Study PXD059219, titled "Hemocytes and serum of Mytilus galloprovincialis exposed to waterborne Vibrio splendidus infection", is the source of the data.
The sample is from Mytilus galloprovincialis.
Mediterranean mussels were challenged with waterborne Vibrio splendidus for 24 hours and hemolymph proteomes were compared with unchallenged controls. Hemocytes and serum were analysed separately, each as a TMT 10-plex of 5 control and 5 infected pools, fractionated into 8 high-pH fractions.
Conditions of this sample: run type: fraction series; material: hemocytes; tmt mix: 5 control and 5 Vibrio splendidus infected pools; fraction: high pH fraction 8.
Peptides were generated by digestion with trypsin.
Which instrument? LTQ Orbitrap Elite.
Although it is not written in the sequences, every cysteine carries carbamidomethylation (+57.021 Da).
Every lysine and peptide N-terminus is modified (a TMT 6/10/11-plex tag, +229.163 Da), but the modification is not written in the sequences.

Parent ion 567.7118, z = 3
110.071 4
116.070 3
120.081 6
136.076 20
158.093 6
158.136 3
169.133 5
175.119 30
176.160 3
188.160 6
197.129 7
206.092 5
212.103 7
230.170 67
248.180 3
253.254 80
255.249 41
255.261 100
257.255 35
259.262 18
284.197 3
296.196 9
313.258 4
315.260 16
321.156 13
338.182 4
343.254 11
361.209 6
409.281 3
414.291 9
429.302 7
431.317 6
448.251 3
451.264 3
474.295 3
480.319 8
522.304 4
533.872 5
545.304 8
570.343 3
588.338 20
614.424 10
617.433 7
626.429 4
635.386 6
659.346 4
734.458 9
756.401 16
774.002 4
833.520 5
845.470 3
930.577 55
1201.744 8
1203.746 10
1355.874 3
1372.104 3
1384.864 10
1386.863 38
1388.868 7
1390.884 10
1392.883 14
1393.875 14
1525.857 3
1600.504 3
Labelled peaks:
- 136.076: Y immonium
- 158.093: y1-NH3+
- 175.119: y1+
- 230.170: tag ion
- 284.197: int(VLA)
- 296.196: int(PVV)
- 315.260: a1+
- 321.156: y2-NH3+
- 338.182: y2+
- 343.254: b1+
- 409.281: int(PVVL)
- 414.291: b2+
- 451.264: y3+
- 480.319: int(PVVLA)
- 522.304: y4+
- 533.872: b6++
- 635.386: y5+
- 734.458: y6+
- 833.520: y7+
- 930.577: y8+
Putative IDs:
1. IAKPVVLAIYR (0.99)
PTMs: only the fixed ones
Elemental formula: C76[13C]8H143N17[15N]2O17
Monoisotopic mass: 1700.1118 Da
Mass error: +1.0 ppm
Intensity explained: 34%
Backbone bonds with an ion: 10 of 10
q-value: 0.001
Neutral mass: 1700.114 Da
Order not shown by the fragments: none